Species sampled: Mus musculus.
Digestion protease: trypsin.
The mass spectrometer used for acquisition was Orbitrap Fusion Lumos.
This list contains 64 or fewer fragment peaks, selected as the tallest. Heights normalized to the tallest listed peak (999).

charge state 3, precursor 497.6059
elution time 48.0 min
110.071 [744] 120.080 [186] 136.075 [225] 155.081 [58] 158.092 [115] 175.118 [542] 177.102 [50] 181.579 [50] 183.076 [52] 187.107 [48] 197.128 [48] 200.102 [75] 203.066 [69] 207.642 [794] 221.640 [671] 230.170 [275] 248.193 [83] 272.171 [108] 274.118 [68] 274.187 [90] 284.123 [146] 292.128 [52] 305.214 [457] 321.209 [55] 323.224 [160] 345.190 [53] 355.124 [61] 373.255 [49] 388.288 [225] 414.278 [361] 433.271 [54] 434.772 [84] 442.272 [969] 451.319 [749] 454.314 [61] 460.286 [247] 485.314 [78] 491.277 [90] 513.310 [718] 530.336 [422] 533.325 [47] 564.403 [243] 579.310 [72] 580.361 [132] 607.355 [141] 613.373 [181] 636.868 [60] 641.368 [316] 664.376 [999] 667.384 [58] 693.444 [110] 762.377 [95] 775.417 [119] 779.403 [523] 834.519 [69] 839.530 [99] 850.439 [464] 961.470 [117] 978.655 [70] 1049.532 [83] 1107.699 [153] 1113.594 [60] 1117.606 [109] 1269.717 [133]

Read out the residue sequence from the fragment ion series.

Charge 3+ and m/z 497.6059 put the neutral mass of the precursor at 1489.796 Da.

Reading the y ions from the C-terminus, with water plus a proton (19.018) as the start:
y1 175.118: +156.100 = R
y2 274.187: +99.069 = V
y3 373.255: +99.068 = V
y4 460.286: +87.031 = S
y5 607.355: +147.069 = F
y6 664.376: +57.021 = G
y7 779.403: +115.027 = a gap consistent with D
y8 850.439: +71.036 = A
y10 1049.532: +199.093 = a gap that could be A + Q
MH+ exceeds the last y ion by 441.27, corresponding to H with the terminal +304.21

b series (read from the N-terminus; start 1.007, a proton):
b1 442.272: +441.265 = H with the terminal +304.21
b2 513.310: +71.038 = A
b3 641.368: +128.058 = Q

Together the steps give [+304.2071]-HAQA[115.027]GFSVVR, with each open stretch written as its mass.

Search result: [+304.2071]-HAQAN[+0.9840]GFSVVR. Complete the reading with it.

115.027: N[+0.9840], 115.027 by calculation
The peptide's calculated mass is 1489.796 Da.

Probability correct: 0.99
Matched peaks: imm H at 110.071 | imm F at 120.080 | y1-NH3 at 158.092 | y1 at 175.118 | SV internal at 187.107 | AQ internal at 200.102 | b1++ at 221.640 | GFS-H2O internal at 274.118 | y2 at 274.187 | GFS internal at 292.128 | tag ion at 305.214 | y3 at 373.255 | a1 at 414.278 | b1 at 442.272 | y4 at 460.286 | a2 at 485.314 | b2 at 513.310 | y5 at 607.355 | a3 at 613.373 | b3 at 641.368 | y6 at 664.376 | y7-NH3 at 762.377 | y7 at 779.403 | y8 at 850.439 | y9-NH3 at 961.470 | y10 at 1049.532